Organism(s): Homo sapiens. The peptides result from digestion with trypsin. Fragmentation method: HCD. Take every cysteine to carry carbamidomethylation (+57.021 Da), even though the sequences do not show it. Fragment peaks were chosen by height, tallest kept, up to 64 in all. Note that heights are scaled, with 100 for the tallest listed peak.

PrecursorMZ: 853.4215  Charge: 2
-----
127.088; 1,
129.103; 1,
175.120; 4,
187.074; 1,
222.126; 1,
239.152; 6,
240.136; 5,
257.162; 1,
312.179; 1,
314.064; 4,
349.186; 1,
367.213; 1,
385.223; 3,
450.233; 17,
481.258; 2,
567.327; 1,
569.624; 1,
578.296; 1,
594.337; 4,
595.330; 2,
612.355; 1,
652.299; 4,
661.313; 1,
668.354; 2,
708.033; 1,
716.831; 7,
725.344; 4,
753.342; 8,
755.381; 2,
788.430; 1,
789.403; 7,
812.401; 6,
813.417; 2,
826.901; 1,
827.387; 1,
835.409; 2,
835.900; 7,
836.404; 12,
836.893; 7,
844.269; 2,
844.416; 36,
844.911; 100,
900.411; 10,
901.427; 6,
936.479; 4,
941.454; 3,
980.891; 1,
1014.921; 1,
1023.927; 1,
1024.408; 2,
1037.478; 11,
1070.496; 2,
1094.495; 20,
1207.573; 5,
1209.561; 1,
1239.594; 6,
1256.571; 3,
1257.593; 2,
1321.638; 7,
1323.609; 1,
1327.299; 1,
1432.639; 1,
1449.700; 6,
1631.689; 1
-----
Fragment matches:
mz,ion
175.120,y1 +R
349.186,y3 +SS
450.233,y4 +T
652.299,y6 +SD
753.342,y7 +T
900.411,y8 +F
1037.478,y9 +H
1094.495,y10 +G
1207.573,y11 +L
1321.638,y12 +N
661.313,y12^2
1449.700,y13 +Q
725.344,y13^2
789.403,y14^2 +K
257.162,b2 +QK
385.223,b3 +Q
612.355,b5 +NL
1432.639,y13-NH3
716.831,y13-NH3^2
239.152,b2-H2O
240.136,b2-NH3
367.213,b3-H2O
481.258,b4-H2O
594.337,b5-H2O
595.330,b5-NH3
788.430,b7-H2O
936.479,b8-NH3
1239.594,b11-NH3
844.416,prec-H2O^2
844.911,prec-NH3^2
Potential peptides:
- QKQNLGHFTSDTSSR (prob. 99%)
PTMs: none | Formula: C70H112N24O26 | Mass error: +6.1 ppm | Explained intensity: 77% | Taxon: Homo sapiens | Observed mass: 1704.828 Da